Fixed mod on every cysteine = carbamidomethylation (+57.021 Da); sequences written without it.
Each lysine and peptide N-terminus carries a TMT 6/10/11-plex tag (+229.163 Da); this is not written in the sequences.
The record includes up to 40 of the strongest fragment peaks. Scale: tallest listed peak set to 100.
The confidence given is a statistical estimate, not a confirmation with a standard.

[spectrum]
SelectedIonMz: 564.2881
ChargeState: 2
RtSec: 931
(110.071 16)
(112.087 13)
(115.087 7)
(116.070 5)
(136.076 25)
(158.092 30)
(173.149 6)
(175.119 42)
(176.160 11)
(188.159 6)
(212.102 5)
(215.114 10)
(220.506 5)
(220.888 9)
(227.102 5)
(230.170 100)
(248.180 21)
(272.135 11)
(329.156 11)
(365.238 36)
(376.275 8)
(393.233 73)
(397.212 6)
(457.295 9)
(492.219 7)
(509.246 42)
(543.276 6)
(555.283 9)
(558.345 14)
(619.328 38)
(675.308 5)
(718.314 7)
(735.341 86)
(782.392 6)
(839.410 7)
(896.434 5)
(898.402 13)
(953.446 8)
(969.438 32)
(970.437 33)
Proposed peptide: YPEYGGGR
Match probability: 0.99
Next best: none
Modified residues: only the fixed ones
Bonds covered: 6 of 7
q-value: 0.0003
Protein's organism: Oceanidesulfovibrio marinus
Precursor neutral mass: 1126.562 Da
Order not fixed by the main ion series: P2-E3
Marked peaks:
112.087: Imm-R-NH3
136.076: Imm-Y
158.092: y1-NH3
175.119: y1
215.114: y2-NH3
227.102: int. PE
230.170: tag ion
272.135: y3-NH3
329.156: y4-NH3
365.238: a1
393.233: b1
492.219: y5-NH3
509.246: y5
555.283: precursor-H2O 2+
619.328: b3
718.314: y7-NH3
735.341: y7
782.392: b4
839.410: b5
896.434: b6

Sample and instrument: Sample organism: Oceanidesulfovibrio marinus. The sample: run type: fraction series; strain: CS1; material: cells. The digest was prepared with trypsin. Run on Q Exactive Plus, fragmented with HCD.